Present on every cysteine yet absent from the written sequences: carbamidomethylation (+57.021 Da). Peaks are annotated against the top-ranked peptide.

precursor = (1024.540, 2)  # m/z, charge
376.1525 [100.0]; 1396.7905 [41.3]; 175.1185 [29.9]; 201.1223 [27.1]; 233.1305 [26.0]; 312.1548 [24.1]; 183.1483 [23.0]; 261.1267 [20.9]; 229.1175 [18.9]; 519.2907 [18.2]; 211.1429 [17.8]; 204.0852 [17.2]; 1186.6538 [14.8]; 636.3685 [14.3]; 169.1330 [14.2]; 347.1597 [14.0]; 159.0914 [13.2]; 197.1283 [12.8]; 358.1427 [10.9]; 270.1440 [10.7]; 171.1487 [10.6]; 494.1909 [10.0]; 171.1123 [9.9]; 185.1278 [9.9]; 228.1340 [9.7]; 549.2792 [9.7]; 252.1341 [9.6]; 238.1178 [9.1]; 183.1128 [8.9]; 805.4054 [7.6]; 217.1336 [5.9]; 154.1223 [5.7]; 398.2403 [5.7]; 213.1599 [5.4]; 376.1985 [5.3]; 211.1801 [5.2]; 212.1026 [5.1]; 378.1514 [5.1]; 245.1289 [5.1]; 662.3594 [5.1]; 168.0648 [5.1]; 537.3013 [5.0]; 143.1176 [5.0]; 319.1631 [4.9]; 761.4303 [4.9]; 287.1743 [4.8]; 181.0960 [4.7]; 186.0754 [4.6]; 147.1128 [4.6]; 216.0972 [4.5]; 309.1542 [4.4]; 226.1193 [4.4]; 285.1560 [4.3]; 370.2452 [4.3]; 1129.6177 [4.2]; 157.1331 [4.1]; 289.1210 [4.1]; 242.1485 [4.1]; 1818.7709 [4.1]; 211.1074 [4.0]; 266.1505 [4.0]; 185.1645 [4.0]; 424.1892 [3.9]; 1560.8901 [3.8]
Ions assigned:
* 175.1185 = y1 +R
* 549.2792 = y4 +SWT
* 662.3594 = y5 +L
* 761.4303 = y6 +V
* 1186.6538 = y11
* 1396.7905 = y13 +PL
* 229.1175 = b2 +DL
* 376.1525 = b3 +M[+15.9949]
* 211.1074 = b2-H2O
* 312.1548 = b3-CH4SO
* 358.1427 = b3-H2O
* 201.1223 = a2
* 252.1341 = int. PTA-H2O
* 270.1440 = int. PTA
* 424.1892 = int. M[+15.9949]LY
* 537.3013 = int. PLGPTA
* 159.0914 = imm. W
Candidates:
- DLM[+15.9949]LYPLGPTAVVLSWTR (confidence 90%)
Chemical formula: C95H150N22O26S
From protein: Receptor-type tyrosine-protein phosphatase O (PTPRO, Q16827)
Position in protein: 535-552
Measured neutral mass: 2047.065 Da
Order not shown by the fragments: D1-L2, L4-Y5, P6-L7, G8-V12, S15-T17

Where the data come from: The sample was prepared from Homo sapiens. The sample: material: urinary exosomes. Enzyme: trypsin. Fragmentation method: HCD.